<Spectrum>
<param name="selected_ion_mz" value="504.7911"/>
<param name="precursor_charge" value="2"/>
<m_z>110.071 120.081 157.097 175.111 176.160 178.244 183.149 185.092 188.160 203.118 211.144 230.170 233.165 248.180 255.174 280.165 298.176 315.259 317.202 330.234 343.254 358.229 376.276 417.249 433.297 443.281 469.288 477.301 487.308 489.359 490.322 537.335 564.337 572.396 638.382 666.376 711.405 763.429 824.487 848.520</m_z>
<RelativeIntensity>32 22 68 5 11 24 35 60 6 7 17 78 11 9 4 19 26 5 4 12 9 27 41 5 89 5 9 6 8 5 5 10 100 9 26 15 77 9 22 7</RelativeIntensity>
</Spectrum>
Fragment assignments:
y1	376.276
y2	433.297
y3	564.337
y4	711.405
y5	824.487
b2	185.092
b3	298.176
b3-H2O	280.165
a2	157.097
int PL-CO	183.149
int PL	211.144
imm F	120.081
intact tag	230.170
Possible identities:
* SPLFMGK[TMT6plex] (0.98)
PTMs: a TMT 6/10/11-plex tag on K7
Precursor error: -0.0 ppm
Share of listed intensity explained: 70%
Backbone bonds with an ion: 5 of 6
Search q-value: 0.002
From protein: Alpha-1-antitrypsin (SERPINA1, P01009)
Position in protein: 405-411
Taxon: Homo sapiens
Residues whose order the peaks leave open: S1-P2

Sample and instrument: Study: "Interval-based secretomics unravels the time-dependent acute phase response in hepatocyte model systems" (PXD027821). organism=Homo sapiens. The sample: material: secretome (cell culture supernatant). The peptides come from proteins digested with trypsin. Data acquired on Q Exactive.